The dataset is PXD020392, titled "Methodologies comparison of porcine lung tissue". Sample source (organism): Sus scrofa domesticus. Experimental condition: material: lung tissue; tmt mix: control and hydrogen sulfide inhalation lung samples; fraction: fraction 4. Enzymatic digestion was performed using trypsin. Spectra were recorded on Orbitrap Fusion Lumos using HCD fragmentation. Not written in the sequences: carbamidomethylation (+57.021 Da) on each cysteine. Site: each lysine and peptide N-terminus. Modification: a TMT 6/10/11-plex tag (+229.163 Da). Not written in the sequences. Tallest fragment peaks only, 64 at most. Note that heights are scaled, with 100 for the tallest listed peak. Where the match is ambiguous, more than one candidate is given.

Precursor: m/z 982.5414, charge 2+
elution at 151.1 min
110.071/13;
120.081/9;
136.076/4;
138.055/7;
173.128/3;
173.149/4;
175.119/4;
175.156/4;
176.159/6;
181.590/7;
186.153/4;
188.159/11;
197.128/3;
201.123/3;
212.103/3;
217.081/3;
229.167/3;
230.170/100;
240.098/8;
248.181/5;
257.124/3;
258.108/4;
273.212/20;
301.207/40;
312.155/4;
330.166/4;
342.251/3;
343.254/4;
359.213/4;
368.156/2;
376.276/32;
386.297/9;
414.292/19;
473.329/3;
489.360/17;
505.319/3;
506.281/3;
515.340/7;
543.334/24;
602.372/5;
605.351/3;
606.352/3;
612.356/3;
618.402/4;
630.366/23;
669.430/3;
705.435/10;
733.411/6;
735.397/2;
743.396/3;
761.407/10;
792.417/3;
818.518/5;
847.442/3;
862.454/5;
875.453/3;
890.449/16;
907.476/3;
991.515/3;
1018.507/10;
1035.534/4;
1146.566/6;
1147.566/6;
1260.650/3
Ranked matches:
1. AIESMEQQLSELK (almost certain, 99%)
Precursor error: -1.0 ppm | Explained intensity: 75% | Cleavages seen: 12 of 12 | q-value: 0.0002 | Measured neutral mass: 1963.068 Da | Order taken from the database: none
Fragment ions: 230.17 is whole tag, 301.21 is b1+, 376.28 is y1+, 543.33 is b3+, 630.37 is b4+, 273.21 is a1+, 414.29 is b2+, 489.36 is y2+, 890.45 is b6+, 761.41 is b5+, 705.44 is y4+, 1018.51 is b7+, 386.30 is a2+, 240.10 is int(EQ-H2O), 515.34 is a3+, 1147.57 is b8+ 13C, 1146.57 is b8+, 733.41 is a5+, 862.45 is a6+, 602.37 is a4+, 818.52 is y5+, 312.16 is int(IES-H2O), 330.17 is int(IES), 618.40 is y3+, 258.11 is int(EQ), 173.13 is int(LS-CO), 201.12 is int(LS), 612.36 is b4-H2O+, 257.12 is int(QQ), 743.40 is b5-H2O+, 217.08 is int(ES)